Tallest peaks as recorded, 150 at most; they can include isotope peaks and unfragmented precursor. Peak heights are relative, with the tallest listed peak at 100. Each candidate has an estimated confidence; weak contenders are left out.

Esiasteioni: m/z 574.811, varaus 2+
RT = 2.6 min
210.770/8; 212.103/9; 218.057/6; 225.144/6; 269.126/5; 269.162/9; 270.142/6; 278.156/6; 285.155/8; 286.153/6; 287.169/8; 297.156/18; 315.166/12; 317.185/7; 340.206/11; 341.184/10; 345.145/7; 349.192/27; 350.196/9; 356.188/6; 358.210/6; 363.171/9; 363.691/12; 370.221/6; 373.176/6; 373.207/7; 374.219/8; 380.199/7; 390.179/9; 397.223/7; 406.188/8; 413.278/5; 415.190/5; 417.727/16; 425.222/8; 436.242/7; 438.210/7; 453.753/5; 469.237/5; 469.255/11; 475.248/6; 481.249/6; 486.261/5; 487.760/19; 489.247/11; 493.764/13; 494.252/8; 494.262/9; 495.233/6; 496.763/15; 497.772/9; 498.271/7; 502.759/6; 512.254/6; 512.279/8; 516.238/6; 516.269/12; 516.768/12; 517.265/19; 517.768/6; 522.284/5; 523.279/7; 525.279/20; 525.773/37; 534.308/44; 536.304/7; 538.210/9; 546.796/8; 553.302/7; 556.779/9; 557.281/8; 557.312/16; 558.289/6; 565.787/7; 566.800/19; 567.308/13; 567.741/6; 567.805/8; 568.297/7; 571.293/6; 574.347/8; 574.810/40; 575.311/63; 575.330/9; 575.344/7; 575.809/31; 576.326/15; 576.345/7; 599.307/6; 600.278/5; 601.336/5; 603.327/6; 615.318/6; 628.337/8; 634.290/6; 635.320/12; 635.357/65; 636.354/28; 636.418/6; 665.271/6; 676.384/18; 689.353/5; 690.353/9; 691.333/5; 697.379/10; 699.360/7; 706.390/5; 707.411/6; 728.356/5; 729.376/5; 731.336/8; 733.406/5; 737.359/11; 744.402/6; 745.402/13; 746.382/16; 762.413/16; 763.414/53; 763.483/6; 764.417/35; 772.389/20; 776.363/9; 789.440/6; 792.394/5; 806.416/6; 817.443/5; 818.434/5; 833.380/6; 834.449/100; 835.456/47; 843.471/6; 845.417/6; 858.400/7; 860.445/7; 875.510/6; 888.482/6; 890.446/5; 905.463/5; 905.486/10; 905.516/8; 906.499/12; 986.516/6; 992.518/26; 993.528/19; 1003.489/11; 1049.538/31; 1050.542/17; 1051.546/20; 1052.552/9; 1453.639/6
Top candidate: VGSAAQTK(cam)AMK
Confidence: fairly confident
Close rivals: none
PTMs: carbamidomethylation on K8
Chemical formula: C47H85N15O16S
Calculated mass: 1147.6019 Da
Matched intensity: 43%
Bond coverage: 9 of 10
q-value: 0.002
Order taken from the database: M10-K11
Peak assignments: 278.156 y2, 297.156 b4-H2O, 315.166 b4, 349.192 y3, 350.196 y3 isotope, 358.210 internal-TK(cam)A, 373.207 y6-H2O²⁺, 417.727 y7²⁺, 436.242 b9²⁺, 487.760 y9-H2O²⁺, 489.247 internal-TK(cam)AM, 496.763 y9²⁺, 516.269 y10-H2O²⁺, 516.768 y10-NH3²⁺, 525.279 y10²⁺, 534.308 y4, 574.810 prec²⁺, 615.318 b7, 635.357 y5, 636.354 y5 isotope, 745.402 y6-H2O, 746.382 y6-NH3, 763.414 y6, 764.417 y6 isotope, 834.449 y7, 835.456 y7 isotope, 905.486 y8, 992.518 y9, 993.528 y9 isotope, 1049.538 y10, 1050.542 y10 isotope, 1051.546 y10 2nd isotope, 1052.552 y10 3rd isotope

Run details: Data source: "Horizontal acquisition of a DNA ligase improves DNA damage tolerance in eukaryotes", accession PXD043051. Sample species: Adineta vaga. Conditions of this sample: material: whole animal soluble protein extract. The proteins underwent trypsin digestion. Instrument | timsTOF Pro.